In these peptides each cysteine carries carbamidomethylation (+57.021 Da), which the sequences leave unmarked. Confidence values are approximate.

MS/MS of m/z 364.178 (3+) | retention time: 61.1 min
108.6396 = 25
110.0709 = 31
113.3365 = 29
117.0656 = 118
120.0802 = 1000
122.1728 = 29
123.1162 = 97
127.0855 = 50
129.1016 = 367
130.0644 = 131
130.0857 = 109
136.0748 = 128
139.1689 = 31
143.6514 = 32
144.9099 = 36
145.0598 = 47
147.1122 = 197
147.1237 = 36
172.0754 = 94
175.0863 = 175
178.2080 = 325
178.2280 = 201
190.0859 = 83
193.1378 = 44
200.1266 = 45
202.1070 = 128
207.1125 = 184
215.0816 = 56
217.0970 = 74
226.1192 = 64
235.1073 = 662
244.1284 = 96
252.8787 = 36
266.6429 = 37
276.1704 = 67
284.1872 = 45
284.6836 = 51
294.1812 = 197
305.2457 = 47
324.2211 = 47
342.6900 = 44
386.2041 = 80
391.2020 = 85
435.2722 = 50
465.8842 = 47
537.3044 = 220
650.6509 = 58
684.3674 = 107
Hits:
1. DFGSFDKFK - 99%
Mods: none; Chemical formula: C52H71N11O15; Calculated mass: 1089.5131 Da; Bond coverage: 5 of 8; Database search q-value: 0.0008; Organism: Homo sapiens; Observed mass: 1089.512 Da; Residues whose order the peaks leave open: D1-G3, D6-K7
Identified fragments: 120.0802 (imm. F), 235.1073 (a2+), 129.1016 (y1-H2O+), 537.3044 (y4+), 147.1122 (y1+), 294.1812 (y2+), 117.0656 (int GS-CO), 130.0857 (y1-NH3+), 684.3674 (y5+), 244.1284 (int DK), 386.2041 (y6++), 276.1704 (y2-H2O+), 145.0598 (int GS), 342.6900 (y5++)

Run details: The sample analysed here came from Homo sapiens. Sample conditions: strain: HEK293T; material: cells; genotype: mysterin RING finger and ATPase mutant (H4014N/K2426A/K2775A) overexpression; extract: K-ε-GG ubiquitin remnant peptide enrichment. The sample was digested using trypsin. Spectra from Orbitrap Fusion Lumos, fragmentation method HCD.